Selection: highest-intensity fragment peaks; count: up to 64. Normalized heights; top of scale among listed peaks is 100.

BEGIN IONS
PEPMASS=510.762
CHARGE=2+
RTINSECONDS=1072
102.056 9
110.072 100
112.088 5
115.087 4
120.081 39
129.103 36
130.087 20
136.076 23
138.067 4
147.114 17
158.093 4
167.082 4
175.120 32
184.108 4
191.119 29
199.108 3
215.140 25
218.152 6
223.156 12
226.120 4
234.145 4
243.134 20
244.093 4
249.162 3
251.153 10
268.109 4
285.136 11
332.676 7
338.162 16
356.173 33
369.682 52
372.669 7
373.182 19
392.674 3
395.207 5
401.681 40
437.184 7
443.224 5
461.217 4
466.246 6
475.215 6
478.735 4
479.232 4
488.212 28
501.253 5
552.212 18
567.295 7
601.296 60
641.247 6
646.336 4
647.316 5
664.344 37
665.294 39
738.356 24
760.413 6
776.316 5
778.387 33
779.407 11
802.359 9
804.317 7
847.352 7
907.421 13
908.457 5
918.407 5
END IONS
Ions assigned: 175.120 = y1 | 395.207 = y3 | 466.246 = y4 | 567.295 = y5 | 664.344 = y6 | 332.676 = y6^2 | 778.387 = y7 | 907.421 = y8 | 243.134 = b2 | 158.093 = y1-NH3 | 646.336 = y6-H2O | 647.316 = y6-NH3 | 215.140 = a2 | 102.056 = imm E | 112.088 = imm R-NH3 | 136.076 = imm Y
Possible sequences: {"IENPTAGYR": "99%"}
Modifications: none; Formula: C44H69N13O15; Theoretical neutral mass: 1019.5036 Da; Protein: Mitochondrial DnaJ homolog 2 (MDJ2, P42834); Residues: 44-52; Observed mass: 1019.509 Da; Order not shown by the fragments: G7-Y8

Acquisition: The origin of the sample is Saccharomyces cerevisiae. Sample conditions: material: mitochondria; genotype: fmp40 deletion; method: Orbitrap Exploris 480, DDA positive mode. Digestion: trypsin. Fragmentation used: HCD.